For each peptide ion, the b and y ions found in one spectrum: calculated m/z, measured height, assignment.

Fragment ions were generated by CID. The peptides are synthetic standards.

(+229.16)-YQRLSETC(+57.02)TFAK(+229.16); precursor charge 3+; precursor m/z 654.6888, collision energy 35
339.200 8 b3++
376.276 31 y1+
393.234 6 b1+
395.742 2 b4++
439.258 4 b5++
447.313 53 y2+
503.780 37 b6++
521.292 14 b2+
554.303 10 b7++
586.795 2 y8++
594.381 45 y3+
634.319 100 b8++
643.337 14 y9++
677.393 6 b3+
684.843 29 b9++
695.429 33 y4+
721.387 4 y10++
758.377 24 b10++
785.416 12 y11++
790.477 4 b4+
793.895 20 b11++
855.460 10 y5+
877.509 2 b5+
956.507 16 y6+
1006.552 6 b6+
1172.582 2 y8+

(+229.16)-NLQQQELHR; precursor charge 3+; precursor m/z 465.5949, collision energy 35
156.593 1 y2++
175.119 24 y1+
213.135 6 y3++
277.656 2 y4++
312.178 25 y2+
341.685 8 y5++
344.213 25 b1+
405.714 12 y6++
425.262 50 y3+
457.297 100 b2+
469.744 1 y7++
526.286 5 y8++
554.305 72 y4+
585.356 79 b3+
610.833 21 b8++
682.363 39 y5+
713.414 22 b4+
810.422 19 y6+
841.473 4 b5+
970.516 6 b6+
1083.600 6 b7+

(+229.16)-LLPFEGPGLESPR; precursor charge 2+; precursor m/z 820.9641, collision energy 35
343.254 27 b1+
359.204 8 y3+
456.338 39 b2+
593.299 1 y11++
649.841 3 y12++
700.460 4 b4+
755.405 5 y7+
829.502 12 b5+
886.524 5 b6+
941.469 4 y9+
1040.598 2 b8+
1088.537 3 y10+
1153.682 3 b9+
1185.590 100 y11+
1282.724 12 b10+
1298.674 26 y12+
1369.756 5 b11+

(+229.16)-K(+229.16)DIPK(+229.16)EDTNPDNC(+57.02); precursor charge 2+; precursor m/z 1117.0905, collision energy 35
505.171 9 y4+
587.428 11 b1+
699.950 13 b6++
702.455 82 b2+
720.262 2 y6+
757.463 100 b7++
807.987 6 b8++
815.539 24 b3+
835.289 1 y7+
865.009 75 b9++
912.592 2 b4+
913.535 7 b10++
971.048 100 b11++
1028.070 32 b12++
1269.850 5 b5+
1321.589 2 y9+
1398.892 6 b6+
1418.642 24 y10+
1513.919 18 b7+
1531.726 28 y11+
1614.967 1 b8+
1646.753 5 y12+
1729.010 8 b9+

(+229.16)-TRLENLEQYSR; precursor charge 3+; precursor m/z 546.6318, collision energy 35
175.119 12 y1+
244.163 13 b2++
262.151 7 y2+
300.705 4 b3++
331.218 2 b1+
365.226 51 b4++
422.248 31 b5++
425.214 18 y3+
478.790 47 b6++
519.746 3 y8++
543.311 1 b7++
553.273 39 y4+
607.341 100 b8++
654.339 5 y10++
682.315 41 y5+
688.872 61 b9++
729.446 2 b4+
732.388 51 b10++
795.400 16 y6+
843.489 3 b5+
909.442 24 y7+
956.573 2 b6+
1038.485 2 y8+
1085.615 4 b7+
1151.569 3 y9+
1213.674 2 b8+

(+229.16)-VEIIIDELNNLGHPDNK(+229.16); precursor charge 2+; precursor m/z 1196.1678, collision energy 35
376.276 9 y1+
458.281 30 b2+
490.319 37 y2+
571.365 34 b3+
605.346 3 y3+
684.449 31 b4+
702.398 100 y4+
797.533 6 b5+
839.457 30 y5+
845.472 10 b13++
893.999 3 b14++
896.479 31 y6+
912.560 81 b6+
967.531 11 y15++
1008.534 7 b16++
1009.563 3 y7+
1032.052 18 y16++
1041.603 26 b7+
1123.606 33 y8+
1154.687 34 b8+
1237.649 14 y9+
1268.730 18 b9+
1350.733 8 y10+
1382.773 14 b10+
1479.775 36 y11+
1495.857 27 b11+
1552.878 7 b12+
1594.802 9 y12+
1689.937 34 b13+
1707.886 7 y13+
1786.990 2 b14+
1820.970 5 y14+
1902.017 9 b15+
1934.054 2 y15+

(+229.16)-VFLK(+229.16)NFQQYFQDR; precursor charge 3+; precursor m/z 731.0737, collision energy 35
290.146 1 y2+
329.239 11 b1+
418.204 2 y3+
473.828 15 b4++
476.307 10 b2+
530.850 27 b5++
565.273 7 y4+
566.265 2 y8++
589.391 8 b3+
604.384 21 b6++
668.413 35 b7++
732.442 4 b8++
801.915 11 y10++
813.974 35 b9++
856.395 10 y6+
858.457 12 y11++
887.508 13 b10++
931.991 52 y12++
946.649 2 b4+
951.538 11 b11++
984.453 8 y7+
1009.051 100 b12++
1060.692 2 b5+
1131.522 6 y8+
1207.760 1 b6+
1245.565 7 y9+
1335.819 1 b7+
1862.975 2 y12+

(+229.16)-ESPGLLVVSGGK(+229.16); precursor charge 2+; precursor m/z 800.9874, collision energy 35
359.213 35 b1+
376.276 10 y1+
433.297 12 y2+
444.789 1 y7++
446.245 53 b2+
490.319 29 y3+
543.298 1 b3+
577.351 84 y4+
578.369 14 y10++
600.319 15 b4+
621.885 2 y11++
676.419 86 y5+
713.403 52 b5+
775.488 58 y6+
826.487 57 b6+
888.572 47 y7+
925.556 73 b7+
1001.656 8 y8+
1024.624 49 b8+
1058.677 14 y9+
1111.656 16 b9+
1155.730 100 y10+
1168.677 4 b10+
1225.699 10 b11+
1242.762 43 y11+

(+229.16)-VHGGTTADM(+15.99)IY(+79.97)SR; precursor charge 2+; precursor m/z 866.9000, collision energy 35
262.151 1 y2+
329.239 23 b1+
440.667 1 y6++
466.298 18 b2+
476.186 1 y7++
484.754 2 b8++
505.181 10 y3+
523.319 10 b3+
526.710 2 y8++
558.271 1 b9++
577.233 2 y9++
580.340 6 b4+
605.744 3 y10++
614.813 6 b10++
618.265 5 y4+
681.388 6 b5+
702.784 23 y12++
736.328 5 b11++
765.300 70 y5+
779.844 3 b12++
782.436 9 b6+
853.473 13 b7+
880.327 6 y6+
951.364 9 y7+
968.500 100 b8+
1052.412 10 y8+
1115.535 3 b9+
1153.459 3 y9+
1210.481 9 y10+
1228.619 6 b10+
1267.502 17 y11+
1404.561 20 y12+
1471.649 2 b11+
1558.681 4 b12+

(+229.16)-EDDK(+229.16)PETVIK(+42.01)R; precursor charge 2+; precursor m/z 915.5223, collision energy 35
345.224 1 y2+
359.213 3 b1+
458.309 2 y3+
474.240 14 b2+
557.377 2 y4+
586.814 1 b6++
589.267 46 b3+
621.393 100 y8++
658.425 14 y5+
678.906 27 y9++
686.872 5 b8++
736.420 13 y10++
743.414 4 b9++
787.467 3 y6+
828.466 11 b10++
884.520 24 y7+
946.525 10 b4+
1172.620 8 b6+
1241.778 47 y8+
1273.668 1 b7+
1356.805 10 y9+
1372.736 2 b8+
1471.832 3 y10+
1485.820 3 b9+
1655.926 6 b10+